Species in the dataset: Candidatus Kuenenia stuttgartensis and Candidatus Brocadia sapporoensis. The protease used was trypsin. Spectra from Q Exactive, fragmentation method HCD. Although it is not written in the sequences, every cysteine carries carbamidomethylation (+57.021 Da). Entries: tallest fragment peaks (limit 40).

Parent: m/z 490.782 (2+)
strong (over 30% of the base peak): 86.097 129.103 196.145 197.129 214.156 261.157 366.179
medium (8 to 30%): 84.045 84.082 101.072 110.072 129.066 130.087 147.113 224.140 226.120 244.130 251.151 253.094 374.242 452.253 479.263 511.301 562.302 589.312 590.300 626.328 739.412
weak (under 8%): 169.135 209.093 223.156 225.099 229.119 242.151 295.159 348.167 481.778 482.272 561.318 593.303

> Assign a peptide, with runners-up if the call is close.
QIIDHINK, 0.99

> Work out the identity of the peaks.
84.045 -> immonium Q-NH3, 84.082 -> immonium K-NH3, 86.097 -> immonium L/I, 101.072 -> a1, 110.072 -> immonium H, 129.103 -> y1-H2O, 130.087 -> y1-NH3, 147.113 -> y1, 214.156 -> a2, 223.156 -> internal-HI-CO, 224.140 -> b2-H2O, 225.099 -> internal-DH-CO, 229.119 -> internal-ID, 242.151 -> b2, 244.130 -> y2-NH3, 251.151 -> internal-HI, 253.094 -> internal-DH, 261.157 -> y2, 295.159 -> b5-H2O^2, 366.179 -> internal-IDH, 374.242 -> y3, 452.253 -> b4-H2O, 479.263 -> internal-IIDH, 481.778 -> precursor-H2O^2, 482.272 -> precursor-NH3^2, 511.301 -> y4, 589.312 -> b5-H2O, 590.300 -> b5-NH3, 626.328 -> y5, 739.412 -> y6